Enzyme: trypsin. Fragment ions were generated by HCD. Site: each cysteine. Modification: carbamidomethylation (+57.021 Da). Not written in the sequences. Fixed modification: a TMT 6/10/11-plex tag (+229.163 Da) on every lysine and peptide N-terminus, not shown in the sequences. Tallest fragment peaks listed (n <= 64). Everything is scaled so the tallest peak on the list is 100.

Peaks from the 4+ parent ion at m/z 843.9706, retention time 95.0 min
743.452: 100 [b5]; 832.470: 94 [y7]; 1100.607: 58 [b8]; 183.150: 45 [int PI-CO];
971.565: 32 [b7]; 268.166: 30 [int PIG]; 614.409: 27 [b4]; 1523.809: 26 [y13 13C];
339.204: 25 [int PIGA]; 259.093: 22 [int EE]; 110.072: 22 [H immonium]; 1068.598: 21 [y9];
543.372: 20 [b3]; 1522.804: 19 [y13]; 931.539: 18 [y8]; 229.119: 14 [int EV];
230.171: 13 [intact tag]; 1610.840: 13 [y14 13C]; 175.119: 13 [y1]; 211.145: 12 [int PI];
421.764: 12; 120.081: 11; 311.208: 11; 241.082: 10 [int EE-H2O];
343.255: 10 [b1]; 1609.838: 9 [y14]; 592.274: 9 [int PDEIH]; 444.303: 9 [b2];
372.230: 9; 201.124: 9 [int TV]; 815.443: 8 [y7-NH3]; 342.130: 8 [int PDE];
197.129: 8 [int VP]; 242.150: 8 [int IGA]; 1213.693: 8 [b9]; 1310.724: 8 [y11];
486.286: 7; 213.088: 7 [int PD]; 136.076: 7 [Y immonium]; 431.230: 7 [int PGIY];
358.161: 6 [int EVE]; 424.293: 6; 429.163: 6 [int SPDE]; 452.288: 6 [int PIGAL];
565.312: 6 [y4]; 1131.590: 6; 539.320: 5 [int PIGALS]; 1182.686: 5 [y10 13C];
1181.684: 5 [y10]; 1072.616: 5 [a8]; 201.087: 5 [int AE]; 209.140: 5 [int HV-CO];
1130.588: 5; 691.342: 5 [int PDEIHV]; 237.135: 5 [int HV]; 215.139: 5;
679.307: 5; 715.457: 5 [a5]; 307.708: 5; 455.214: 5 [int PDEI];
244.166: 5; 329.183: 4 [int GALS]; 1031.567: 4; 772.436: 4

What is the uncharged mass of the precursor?
Computed: 3371.853 Da. Method: (m/z − 1.00728) × 4.

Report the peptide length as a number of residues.
Its length is 29 residues.

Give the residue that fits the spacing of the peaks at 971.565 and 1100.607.
A difference of 129.042 is observed; it matches glutamate (E), residue mass 129.043.

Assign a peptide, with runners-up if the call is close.
ITVAEVEEIVPIGALSPDEIHVPGIYINR
Chance of being right: 0.99
Next best: none

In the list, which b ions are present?
b1, b2, b3, b4, b5, b7, b8 and b9.